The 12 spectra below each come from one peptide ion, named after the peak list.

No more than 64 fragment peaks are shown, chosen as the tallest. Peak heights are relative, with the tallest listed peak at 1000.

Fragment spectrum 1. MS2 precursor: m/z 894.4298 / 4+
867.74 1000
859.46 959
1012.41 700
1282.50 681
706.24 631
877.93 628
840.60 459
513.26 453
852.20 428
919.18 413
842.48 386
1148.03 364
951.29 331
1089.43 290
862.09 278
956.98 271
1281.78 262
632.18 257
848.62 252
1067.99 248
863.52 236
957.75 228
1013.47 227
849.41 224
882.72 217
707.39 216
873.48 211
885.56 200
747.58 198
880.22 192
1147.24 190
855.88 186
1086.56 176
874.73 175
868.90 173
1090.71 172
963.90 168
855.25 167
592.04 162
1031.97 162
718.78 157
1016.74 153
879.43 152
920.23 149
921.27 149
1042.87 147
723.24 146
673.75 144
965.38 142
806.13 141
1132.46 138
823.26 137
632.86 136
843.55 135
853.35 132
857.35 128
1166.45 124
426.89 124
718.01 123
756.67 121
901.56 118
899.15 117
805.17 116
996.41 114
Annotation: 592.04 y4, 706.24 y5, 805.17 y6, 919.18 y7, 1089.43 y9, 823.26 y14++, 880.22 y15++, 1282.50 y22++, 513.26 b3, 723.24 b5, 1012.41 b7, 965.38 b15++, 852.20 b6 or b13++, 707.39 y5 iso1, 920.23 y7 iso1, 1013.47 b7 iso1
Possible peptides:
#1 [TMT6plex]-SPVPLEC[Carbamidomethyl]PTAC[Carbamidomethyl]TC[Carbamidomethyl]NLQISDLGLNVNC[Carbamidomethyl]QER 99%

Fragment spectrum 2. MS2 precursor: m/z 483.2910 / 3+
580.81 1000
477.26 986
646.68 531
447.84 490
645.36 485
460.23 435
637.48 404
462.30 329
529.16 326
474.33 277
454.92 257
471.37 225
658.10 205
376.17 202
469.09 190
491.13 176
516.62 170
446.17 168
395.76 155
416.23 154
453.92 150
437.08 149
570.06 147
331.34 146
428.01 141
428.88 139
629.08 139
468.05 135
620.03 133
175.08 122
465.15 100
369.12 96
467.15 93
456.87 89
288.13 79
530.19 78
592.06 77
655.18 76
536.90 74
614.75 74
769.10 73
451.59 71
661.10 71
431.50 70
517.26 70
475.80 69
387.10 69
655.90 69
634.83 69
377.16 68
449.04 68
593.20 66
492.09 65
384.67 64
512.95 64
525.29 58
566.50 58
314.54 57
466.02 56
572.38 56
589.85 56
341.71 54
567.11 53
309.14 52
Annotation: 175.08 y1, 288.13 y2, 416.23 y3, 529.16 y4, 658.10 y5, 395.76 b4++, 460.23 b5++, 516.62 b6++, 580.81 b7++, 637.48 b8++, 471.37 a2, 477.26 precursor-H2O+++, 530.19 y4 iso1
Possible peptides:
#1 [TMT6plex]-RLYQELQIR 99%

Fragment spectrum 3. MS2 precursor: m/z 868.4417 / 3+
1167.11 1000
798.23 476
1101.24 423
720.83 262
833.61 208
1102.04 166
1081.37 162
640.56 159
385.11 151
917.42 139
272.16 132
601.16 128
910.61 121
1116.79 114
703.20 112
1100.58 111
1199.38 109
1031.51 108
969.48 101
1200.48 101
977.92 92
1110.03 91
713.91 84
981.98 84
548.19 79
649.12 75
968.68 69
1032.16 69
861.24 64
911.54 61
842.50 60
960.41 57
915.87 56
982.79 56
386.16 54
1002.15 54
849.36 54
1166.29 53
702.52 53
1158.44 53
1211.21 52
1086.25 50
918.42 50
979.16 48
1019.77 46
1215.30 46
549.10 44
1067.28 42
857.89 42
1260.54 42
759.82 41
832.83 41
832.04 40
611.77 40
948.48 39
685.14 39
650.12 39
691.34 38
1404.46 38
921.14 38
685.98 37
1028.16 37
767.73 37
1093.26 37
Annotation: 272.16 y2, 385.11 y3, 548.19 y4, 849.36 y7, 1404.46 y12, 703.20 y12++, 601.16 b3, 1086.25 b7, 1199.38 b8, 798.23 b12++, 977.92 b15++, 1110.03 b17++, 1101.24 b17-H2O++, 969.48 b15-NH3++ or b15-H2O++, 386.16 y3 iso1, 1200.48 b8 iso1
Possible peptides:
#1 [TMT6plex]-DQQPQMELPLQGC[Carbamidomethyl]SITYIPR 90%

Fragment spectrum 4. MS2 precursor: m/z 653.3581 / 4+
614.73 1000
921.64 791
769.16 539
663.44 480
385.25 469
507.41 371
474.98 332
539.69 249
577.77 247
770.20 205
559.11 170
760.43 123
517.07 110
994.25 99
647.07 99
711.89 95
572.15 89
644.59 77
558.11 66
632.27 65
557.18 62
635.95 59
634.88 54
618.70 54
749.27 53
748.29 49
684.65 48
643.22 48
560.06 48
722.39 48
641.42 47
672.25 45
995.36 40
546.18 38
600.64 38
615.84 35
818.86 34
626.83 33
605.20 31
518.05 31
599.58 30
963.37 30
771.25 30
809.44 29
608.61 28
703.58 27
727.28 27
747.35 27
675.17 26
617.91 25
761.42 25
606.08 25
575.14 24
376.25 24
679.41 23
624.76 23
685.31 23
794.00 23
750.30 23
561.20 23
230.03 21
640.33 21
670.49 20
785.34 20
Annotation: 559.11 y5, 672.25 y6, 769.16 y7, 385.25 y7++, 994.25 y9, 748.29 y14++, 663.44 b10++, 711.89 b11++, 760.43 b12++, 921.64 b15++, 560.06 y5 iso1, 770.20 y7 iso1, 995.36 y9 iso1
Possible peptides:
#1 [TMT6plex]-AGWVDNSRPLPPPPQPLGAQQR 90%

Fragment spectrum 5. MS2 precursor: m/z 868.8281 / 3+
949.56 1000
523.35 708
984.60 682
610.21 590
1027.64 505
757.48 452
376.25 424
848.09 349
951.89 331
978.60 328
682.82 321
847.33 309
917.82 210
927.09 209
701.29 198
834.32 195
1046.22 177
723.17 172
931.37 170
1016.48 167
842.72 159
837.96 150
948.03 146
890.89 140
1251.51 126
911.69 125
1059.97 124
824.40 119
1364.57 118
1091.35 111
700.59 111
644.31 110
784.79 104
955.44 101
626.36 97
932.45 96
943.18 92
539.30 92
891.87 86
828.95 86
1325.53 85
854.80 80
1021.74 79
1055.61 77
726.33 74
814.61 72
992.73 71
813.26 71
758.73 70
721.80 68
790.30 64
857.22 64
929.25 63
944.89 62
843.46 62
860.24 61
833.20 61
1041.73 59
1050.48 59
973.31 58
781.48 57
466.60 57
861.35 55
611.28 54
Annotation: 376.25 y1, 834.32 y6, 931.37 y7, 1091.35 y8, 644.31 b10++, 701.29 b11++, 757.48 b12++, 837.96 b13++, 929.25 b15++, 932.45 y7 iso1
Possible peptides:
#1 [TMT6plex]-ELQSSSLSLLLLC[Carbamidomethyl]PSSAVNK[TMT6plex] 90%

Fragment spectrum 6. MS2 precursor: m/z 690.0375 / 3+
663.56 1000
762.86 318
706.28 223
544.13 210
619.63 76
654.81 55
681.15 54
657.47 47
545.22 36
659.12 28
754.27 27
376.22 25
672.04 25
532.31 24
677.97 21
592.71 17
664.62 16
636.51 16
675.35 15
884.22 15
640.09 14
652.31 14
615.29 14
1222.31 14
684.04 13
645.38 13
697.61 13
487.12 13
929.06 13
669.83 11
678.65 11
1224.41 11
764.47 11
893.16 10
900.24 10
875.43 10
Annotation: 544.13 y5, 672.04 b5, 706.28 b12++, 762.86 b13++, 545.22 y5 iso1
Possible peptides:
#1 [TMT6plex]-AAENGLVNGENLIPNGTR 90%

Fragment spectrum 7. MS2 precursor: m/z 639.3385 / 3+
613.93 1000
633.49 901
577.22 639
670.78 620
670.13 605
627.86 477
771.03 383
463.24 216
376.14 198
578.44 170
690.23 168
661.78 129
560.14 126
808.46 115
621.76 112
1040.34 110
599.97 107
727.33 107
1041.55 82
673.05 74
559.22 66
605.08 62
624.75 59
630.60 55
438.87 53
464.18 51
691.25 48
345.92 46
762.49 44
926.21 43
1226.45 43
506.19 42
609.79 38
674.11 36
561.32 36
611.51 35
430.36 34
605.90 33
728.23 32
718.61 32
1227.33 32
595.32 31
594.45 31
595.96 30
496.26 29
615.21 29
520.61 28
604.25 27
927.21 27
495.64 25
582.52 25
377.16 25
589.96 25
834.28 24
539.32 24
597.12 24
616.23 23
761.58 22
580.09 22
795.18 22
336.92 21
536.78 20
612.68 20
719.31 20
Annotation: 376.14 y1, 463.24 y2, 577.22 y3, 495.64 y6++, 506.19 b2, 1040.34 b7, 520.61 b7++, 1226.45 b8, 613.93 b8++, 670.78 b9++, 727.33 b10++, 771.03 b11++, 559.22 y3-H2O, 560.14 y3-NH3, 690.23 b4-H2O or y4, 633.49 precursor-H2O+++, 377.16 y1 iso1, 464.18 y2 iso1, 1227.33 b8 iso1
Possible peptides:
#1 [TMT6plex]-YISDSMNWLNSK[TMT6plex] 99%

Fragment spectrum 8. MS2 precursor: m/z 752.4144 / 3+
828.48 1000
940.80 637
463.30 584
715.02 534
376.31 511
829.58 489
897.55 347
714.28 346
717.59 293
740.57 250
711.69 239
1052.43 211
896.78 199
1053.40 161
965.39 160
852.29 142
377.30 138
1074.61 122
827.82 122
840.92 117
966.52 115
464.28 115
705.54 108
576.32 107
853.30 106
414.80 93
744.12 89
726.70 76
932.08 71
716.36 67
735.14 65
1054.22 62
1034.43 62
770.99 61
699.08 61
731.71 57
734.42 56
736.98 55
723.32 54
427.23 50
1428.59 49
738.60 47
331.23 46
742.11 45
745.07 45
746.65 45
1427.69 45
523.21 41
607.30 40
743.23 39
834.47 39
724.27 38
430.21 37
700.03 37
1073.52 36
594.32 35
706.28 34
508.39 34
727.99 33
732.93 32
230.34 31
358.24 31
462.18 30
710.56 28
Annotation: 376.31 y1, 463.30 y2, 705.54 y4, 834.47 y5, 1427.69 y11, 714.28 y11++, 770.99 y12++, 331.23 b1, 828.48 b7, 414.80 b7++, 711.69 b13++, 840.92 b15++, 896.78 b16++, 940.80 b17++, 576.32 y3 or b10++, 746.65 precursor-H2O+++, 377.30 y1 iso1, 464.28 y2 iso1, 829.58 b7 iso1, 1428.59 y11 iso1
Possible peptides:
#1 [TMT6plex]-TQGGAALPPEAQAEELSK[TMT6plex] 90%

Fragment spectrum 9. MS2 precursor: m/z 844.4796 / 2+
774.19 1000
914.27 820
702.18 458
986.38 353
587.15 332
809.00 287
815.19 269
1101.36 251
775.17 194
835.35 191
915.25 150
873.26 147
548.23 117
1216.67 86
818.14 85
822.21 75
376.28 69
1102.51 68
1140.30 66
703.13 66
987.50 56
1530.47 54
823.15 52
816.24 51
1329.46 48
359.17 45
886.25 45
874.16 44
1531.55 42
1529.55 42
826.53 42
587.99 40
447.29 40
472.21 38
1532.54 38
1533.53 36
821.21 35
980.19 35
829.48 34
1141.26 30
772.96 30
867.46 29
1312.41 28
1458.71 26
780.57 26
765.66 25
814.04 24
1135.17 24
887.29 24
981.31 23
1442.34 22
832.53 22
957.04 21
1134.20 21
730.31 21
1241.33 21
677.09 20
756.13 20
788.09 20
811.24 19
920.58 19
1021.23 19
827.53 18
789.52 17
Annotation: 548.23 y3, 677.09 y4, 774.19 y5, 873.26 y6, 986.38 y7, 1101.36 y8, 1329.46 y10, 472.21 b2, 587.15 b3, 702.18 b4, 815.19 b5, 914.27 b6, 1140.30 b8, 1241.33 b9, 756.13 y5-H2O, 886.25 a6, 835.35 precursor-H2O++, 587.99 b3 iso1, 703.13 b4 iso1, 775.17 y5 iso1, 816.24 b5 iso1, 874.16 y6 iso1, 915.25 b6 iso1, 987.50 y7 iso1, 1102.51 y8 iso1, 1141.26 b8 iso1
Possible peptides:
#1 [TMT6plex]-ELDDLVPETAK[TMT6plex] 99%

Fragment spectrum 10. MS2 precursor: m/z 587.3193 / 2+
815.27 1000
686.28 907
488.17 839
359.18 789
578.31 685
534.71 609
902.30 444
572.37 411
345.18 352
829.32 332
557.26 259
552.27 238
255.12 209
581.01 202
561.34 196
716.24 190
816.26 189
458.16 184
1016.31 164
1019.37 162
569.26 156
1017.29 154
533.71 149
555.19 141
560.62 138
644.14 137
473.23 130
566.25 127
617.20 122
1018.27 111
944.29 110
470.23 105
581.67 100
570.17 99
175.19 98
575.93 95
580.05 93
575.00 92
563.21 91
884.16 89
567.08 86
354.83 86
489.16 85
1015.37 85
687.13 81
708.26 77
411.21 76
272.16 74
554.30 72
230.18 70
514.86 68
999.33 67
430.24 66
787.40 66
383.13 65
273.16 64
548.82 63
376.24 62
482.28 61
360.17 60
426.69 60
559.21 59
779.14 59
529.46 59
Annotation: 272.16 y2, 359.18 y3, 488.17 y4, 617.20 y5, 716.24 y6, 829.32 y7, 345.18 b1, 458.16 b2, 557.26 b3, 686.28 b4, 815.27 b5, 902.30 b6, 999.33 b7, 255.12 y2-NH3, 430.24 a2, 787.40 a5, 578.31 precursor-H2O++, 360.17 y3 iso1, 489.16 y4 iso1, 687.13 b4 iso1, 816.26 b5 iso1
Possible peptides:
#1 [TMT6plex]-DIVEESPR 99%

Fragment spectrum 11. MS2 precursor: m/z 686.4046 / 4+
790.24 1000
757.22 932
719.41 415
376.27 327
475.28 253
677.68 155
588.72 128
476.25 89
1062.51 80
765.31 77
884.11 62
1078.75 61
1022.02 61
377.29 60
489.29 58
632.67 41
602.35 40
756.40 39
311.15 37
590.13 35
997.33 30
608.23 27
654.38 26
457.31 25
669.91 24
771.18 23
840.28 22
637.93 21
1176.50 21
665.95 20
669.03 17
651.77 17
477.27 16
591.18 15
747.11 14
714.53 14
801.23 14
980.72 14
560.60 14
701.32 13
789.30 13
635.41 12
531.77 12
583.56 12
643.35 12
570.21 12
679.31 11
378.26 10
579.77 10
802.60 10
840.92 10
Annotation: 376.27 y1, 475.28 y2, 588.72 y3, 489.29 y6++, 677.68 b11++, 790.24 b13++, 840.28 b14++, 457.31 y2-H2O, 377.29 y1 iso1, 476.25 y2 iso1
Possible peptides:
#1 [TMT6plex]-NATGPRPALFVPEVSFELLVK[TMT6plex] 90%

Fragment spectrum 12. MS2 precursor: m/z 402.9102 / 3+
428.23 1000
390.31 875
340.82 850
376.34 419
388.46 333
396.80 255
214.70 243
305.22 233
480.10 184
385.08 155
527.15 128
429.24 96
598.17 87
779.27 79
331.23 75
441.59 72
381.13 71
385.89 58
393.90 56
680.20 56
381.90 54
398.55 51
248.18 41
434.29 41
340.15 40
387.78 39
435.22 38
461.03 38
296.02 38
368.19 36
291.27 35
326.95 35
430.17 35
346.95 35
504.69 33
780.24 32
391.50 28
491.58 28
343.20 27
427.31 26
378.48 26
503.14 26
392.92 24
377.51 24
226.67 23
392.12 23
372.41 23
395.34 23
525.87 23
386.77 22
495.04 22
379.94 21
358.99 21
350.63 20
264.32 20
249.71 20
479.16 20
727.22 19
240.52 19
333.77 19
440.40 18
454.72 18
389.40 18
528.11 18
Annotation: 428.23 y4, 214.70 y4++, 527.15 y5, 598.17 y6, 727.22 y7, 480.10 b2, 305.22 b3++, 680.20 b4, 340.82 b4++, 779.27 b5, 390.31 b5++, 396.80 precursor-H2O+++, 429.24 y4 iso1, 528.11 y5 iso1, 780.24 b5 iso1
Possible peptides:
#1 [TMT6plex]-LHEAVPGVR 99%

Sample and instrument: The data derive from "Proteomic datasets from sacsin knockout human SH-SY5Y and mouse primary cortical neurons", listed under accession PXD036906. This one is from Mus musculus. Proteolysis was carried out with trypsin. Fragmentation | CID. Low-resolution MS/MS; allow 0.5 m/z on fragment masses.